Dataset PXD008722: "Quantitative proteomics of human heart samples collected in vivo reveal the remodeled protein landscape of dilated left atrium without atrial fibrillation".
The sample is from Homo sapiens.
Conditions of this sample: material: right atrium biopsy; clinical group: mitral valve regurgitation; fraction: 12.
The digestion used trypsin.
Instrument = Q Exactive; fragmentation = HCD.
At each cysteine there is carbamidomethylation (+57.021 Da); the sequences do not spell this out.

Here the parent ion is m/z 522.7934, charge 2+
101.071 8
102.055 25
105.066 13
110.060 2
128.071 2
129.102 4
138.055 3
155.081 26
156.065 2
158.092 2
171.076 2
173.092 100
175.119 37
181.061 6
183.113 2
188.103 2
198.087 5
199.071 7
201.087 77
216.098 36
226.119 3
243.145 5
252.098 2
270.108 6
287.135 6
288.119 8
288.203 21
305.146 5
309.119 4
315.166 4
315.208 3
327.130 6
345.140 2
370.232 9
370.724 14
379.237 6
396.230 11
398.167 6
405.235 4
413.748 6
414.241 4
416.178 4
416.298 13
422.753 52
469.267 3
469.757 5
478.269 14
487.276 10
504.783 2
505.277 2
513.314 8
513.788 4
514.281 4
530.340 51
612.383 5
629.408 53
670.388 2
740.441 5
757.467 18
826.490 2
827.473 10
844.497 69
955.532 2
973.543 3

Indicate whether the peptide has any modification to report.
Modifications to report: none.

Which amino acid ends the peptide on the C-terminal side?
That is arginine (R).

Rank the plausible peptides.
AESQVNKLR - 0.99

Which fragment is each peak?
175.119 [y(1)+], 288.203 [y(2)+], 416.298 [y(3)+], 530.340 [y(4)+], 629.408 [y(5)+], 315.208 [y(5)++], 757.467 [y(6)+], 379.237 [y(6)++], 844.497 [y(7)+], 422.753 [y(7)++], 973.543 [y(8)+], 487.276 [y(8)++], 201.087 [b(2)+], 288.119 [b(3)+], 416.178 [b(4)+], 158.092 [y(1)-NH3+], 513.314 [y(4)-NH3+], 612.383 [y(5)-NH3+], 740.441 [y(6)-NH3+], 370.724 [y(6)-NH3++], 826.490 [y(7)-H2O+], 827.473 [y(7)-NH3+], 413.748 [y(7)-H2O++], 414.241 [y(7)-NH3++], 955.532 [y(8)-H2O+], 478.269 [y(8)-H2O++], 270.108 [b(3)-H2O+], 398.167 [b(4)-H2O+], 173.092 [a(2)+], 513.788 [precursor-H2O++], 514.281 [precursor-NH3++], 188.103 [int. SQ-CO], 198.087 [int. SQ-H2O], 216.098 [int. SQ], 243.145 [int. NK], 315.166 [int. SQV], 327.130 [int. ESQ-H2O], 345.140 [int. ESQ], 101.071 [immonium Q], 102.055 [immonium E]

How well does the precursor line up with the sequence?
By calculation the m/z is 522.7935, which means an error of -0.1 ppm.

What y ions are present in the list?
y1, y2, y3, y4, y5, y6, y7 and y8.

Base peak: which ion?
It is a(2)+ at m/z 173.092: the first 2 residues (AE), charge 1+, minus CO.